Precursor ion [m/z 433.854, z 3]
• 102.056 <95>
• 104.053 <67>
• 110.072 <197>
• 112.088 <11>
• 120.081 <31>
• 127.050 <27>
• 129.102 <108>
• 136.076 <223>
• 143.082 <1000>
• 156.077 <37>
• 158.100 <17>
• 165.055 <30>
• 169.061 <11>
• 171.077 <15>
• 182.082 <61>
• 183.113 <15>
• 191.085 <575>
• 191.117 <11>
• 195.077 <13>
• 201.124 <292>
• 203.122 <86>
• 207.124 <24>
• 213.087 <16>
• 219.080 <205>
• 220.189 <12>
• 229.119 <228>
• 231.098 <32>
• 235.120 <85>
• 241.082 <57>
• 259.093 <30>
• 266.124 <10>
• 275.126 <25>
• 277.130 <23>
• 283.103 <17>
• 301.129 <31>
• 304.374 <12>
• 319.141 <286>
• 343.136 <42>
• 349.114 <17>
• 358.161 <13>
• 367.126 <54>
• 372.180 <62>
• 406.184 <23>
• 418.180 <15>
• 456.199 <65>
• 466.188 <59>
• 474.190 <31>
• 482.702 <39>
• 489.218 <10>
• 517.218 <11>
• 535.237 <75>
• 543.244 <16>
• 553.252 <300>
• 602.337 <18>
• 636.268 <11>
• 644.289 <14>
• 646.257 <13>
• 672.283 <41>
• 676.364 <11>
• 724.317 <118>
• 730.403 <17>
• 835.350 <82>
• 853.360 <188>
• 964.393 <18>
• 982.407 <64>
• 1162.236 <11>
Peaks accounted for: 102.056: imm E, 104.053: imm M, 110.072: imm H, 136.076: imm Y, 182.082: y1, 191.085: a2, 201.124: int(VE-CO), 207.124: int(PH-CO), 219.080: b2, 229.119: int(VE), 231.098: int(EE-CO), 235.120: int(PH), 241.082: int(EE-H2O), 259.093: int(EE), 275.126: int(HH), 277.130: y4 2+, 301.129: y2-H2O, 319.141: y2, 358.161: int(VEE), 372.180: int(PHH), 406.184: int(GNPH), 418.180: y7-H2O 2+, 456.199: y3, 553.252: y4, 724.317: y6, 835.350: y7-H2O, 853.360: y7, 964.393: b9-NH3, 982.407: y8
Proposed peptide: SMVEEGNPHHY
Est. probability: 99%
Other possibilities: none
Modifications: none; Formula: C55H78N16O19S; Monoisotopic mass: 1298.5350 Da; Matched intensity: 64%; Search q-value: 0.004; Neutral mass: 1298.540 Da

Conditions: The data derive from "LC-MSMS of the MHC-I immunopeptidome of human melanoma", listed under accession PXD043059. organism=Homo sapiens. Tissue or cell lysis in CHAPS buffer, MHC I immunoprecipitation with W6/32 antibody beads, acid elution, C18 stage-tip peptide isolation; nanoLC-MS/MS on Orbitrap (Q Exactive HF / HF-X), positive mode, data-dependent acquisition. Recorded for this sample: extract: MHC class I immunoprecipitated peptides. Measurement was carried out with no protease digestion.